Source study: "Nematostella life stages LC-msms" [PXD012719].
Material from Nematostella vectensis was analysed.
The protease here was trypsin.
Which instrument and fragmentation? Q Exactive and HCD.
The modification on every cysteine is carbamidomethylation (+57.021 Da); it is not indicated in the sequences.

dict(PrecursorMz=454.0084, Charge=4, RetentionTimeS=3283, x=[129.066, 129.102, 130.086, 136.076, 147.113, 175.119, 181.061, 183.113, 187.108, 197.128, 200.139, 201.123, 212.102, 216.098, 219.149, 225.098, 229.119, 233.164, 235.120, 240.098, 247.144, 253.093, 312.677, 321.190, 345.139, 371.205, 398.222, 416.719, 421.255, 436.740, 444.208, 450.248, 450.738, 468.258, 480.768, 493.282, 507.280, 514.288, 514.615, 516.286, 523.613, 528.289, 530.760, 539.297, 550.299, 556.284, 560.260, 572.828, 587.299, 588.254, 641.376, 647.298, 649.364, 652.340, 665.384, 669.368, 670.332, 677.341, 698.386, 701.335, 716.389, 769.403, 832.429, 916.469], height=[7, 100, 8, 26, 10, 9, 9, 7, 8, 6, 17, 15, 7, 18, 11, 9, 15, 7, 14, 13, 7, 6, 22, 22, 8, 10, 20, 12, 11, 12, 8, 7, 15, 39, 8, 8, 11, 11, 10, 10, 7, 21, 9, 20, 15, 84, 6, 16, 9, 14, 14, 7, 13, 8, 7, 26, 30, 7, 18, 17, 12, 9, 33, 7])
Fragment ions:
832.429	y7
416.719	y7++
480.768	y8++ +K
516.286	y9++ +A
572.828	y10++ +L
556.284	b5
669.368	b6 +L
716.389	b13++
523.613	b14+++ +H
507.280	y9-H2O++
649.364	y12-NH3++
652.340	b6-NH3
528.289	a5
641.376	a6
588.254	int. PTHDH
701.335	int. PTHDHI
Top hit: LRDNGLLAKPTHDHII [very likely, 90%]
Mods: none
Calculated mass: 1812.0006 Da
Mass error: +2.1 ppm
Intensity explained: 31%
Taxon: Nematostella vectensis
Measured neutral mass: 1812.004 Da
Specificity: one end was not made by the enzyme
Order not shown by the fragments: L1-G5, P10-D13